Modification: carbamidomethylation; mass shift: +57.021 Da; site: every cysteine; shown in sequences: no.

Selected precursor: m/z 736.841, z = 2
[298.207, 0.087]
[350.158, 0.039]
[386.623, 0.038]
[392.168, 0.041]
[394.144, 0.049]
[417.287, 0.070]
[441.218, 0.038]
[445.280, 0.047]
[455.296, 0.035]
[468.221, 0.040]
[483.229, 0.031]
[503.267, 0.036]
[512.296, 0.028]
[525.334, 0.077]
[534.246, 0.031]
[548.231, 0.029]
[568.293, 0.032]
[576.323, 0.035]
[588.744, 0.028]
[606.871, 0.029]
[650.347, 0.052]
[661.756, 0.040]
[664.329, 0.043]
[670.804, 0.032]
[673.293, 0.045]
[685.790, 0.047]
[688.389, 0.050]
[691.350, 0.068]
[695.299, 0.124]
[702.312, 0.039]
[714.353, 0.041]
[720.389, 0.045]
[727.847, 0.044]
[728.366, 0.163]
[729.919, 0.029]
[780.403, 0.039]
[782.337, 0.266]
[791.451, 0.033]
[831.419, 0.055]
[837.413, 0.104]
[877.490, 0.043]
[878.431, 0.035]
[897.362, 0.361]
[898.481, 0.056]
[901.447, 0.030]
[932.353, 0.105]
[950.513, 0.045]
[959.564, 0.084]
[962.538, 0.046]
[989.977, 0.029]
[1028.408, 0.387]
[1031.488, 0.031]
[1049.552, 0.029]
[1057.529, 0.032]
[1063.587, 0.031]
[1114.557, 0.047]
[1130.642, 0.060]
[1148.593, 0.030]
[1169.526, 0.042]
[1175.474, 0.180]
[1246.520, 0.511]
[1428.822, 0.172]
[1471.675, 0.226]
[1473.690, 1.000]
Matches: {"LIAFMDSFEDER": "confident"}
Modifications: none
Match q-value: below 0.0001
Residues the ladder does not order: E9-D10, E11-R12
Identified fragments: b3 at 298.207 | internal-FMD at 394.144 | a4 at 417.287 | b4 at 445.280 | y4 at 548.231 | b5 at 576.323 | b6 at 691.350 | y5 at 695.299 | p-H2O^2+ at 727.847 | y6 at 782.337 | y7 at 897.362 | y8 at 1028.408 | b10 at 1169.526 | y9 at 1175.474 | y10 at 1246.520

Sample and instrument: organism=Phytophthora nicotianae. Conditions of this sample: material: zoospore flagella membrane fraction; time: zoospore stage; medium: V8 liquid medium, then 2% water agar for 7 days, zoospores released in water; extract: membrane-enriched (Mem-PER), SDS-PAGE gel band in-gel tryptic digest. Protease for the digest: trypsin. Analysis was carried out on timsTOF Pro.